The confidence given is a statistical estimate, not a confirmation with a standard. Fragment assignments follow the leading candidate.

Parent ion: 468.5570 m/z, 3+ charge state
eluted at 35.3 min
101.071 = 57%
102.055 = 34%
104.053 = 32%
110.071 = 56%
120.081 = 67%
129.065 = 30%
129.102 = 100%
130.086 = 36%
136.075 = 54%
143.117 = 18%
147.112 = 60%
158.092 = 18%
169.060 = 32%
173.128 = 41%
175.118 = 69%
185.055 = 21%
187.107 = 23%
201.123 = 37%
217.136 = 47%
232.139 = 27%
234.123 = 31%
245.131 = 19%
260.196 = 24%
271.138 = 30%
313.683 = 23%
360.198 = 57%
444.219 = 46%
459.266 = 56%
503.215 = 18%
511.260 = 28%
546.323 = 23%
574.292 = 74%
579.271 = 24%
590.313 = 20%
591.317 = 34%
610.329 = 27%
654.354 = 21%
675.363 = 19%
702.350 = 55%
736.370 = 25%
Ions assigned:
ion	m/z
y1	175.118
y2	232.139
y3	360.198
y4	459.266
y5	574.292
y7	702.350
b2	245.131
b4	503.215
y1-NH3	158.092
a2	217.136
immonium Q	101.071
immonium E	102.055
immonium M	104.053
Peptide call: MLEEAQGADVQGR (confidence 99%)
Chemical formula: C56H94N18O22S | Monoisotopic mass: 1402.6511 Da | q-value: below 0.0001 | Precursor neutral mass: 1402.649 Da | Residues the ladder does not order: M1-L2, A5-Q6, G7-A8

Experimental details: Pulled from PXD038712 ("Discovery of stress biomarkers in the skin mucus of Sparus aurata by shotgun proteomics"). Organism: Sparus aurata. Sample conditions: material: skin mucus; treatment: hypoxia. The proteins had been digested by trypsin. Instrument: Q Exactive.